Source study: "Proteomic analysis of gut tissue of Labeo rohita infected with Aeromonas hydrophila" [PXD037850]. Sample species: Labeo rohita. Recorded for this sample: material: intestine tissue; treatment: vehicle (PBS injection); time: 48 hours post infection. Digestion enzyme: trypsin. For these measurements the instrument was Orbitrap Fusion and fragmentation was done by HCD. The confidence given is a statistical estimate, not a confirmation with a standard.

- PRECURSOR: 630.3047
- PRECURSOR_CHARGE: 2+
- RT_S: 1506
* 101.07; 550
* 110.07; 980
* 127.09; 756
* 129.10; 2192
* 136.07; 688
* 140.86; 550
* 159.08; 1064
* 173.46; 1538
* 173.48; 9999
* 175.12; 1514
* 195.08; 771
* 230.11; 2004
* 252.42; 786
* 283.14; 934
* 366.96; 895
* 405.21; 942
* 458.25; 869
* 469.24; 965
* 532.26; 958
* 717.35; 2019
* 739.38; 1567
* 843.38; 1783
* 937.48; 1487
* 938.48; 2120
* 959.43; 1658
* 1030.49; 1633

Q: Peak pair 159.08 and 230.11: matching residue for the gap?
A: With a residue mass of 71.04, alanine (A) matches the gap of 71.03.

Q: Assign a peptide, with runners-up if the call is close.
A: TGAANQNADLER [99%]

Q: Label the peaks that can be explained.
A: imm Q = 101.07, b(2) = 159.08, y(1) = 175.12, b(3) = 230.11, b(4)-H2O = 283.14, y(4) = 532.26, y(6) = 717.35, y(8) = 959.43, y(9) = 1030.49

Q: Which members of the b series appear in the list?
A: b2 and b3.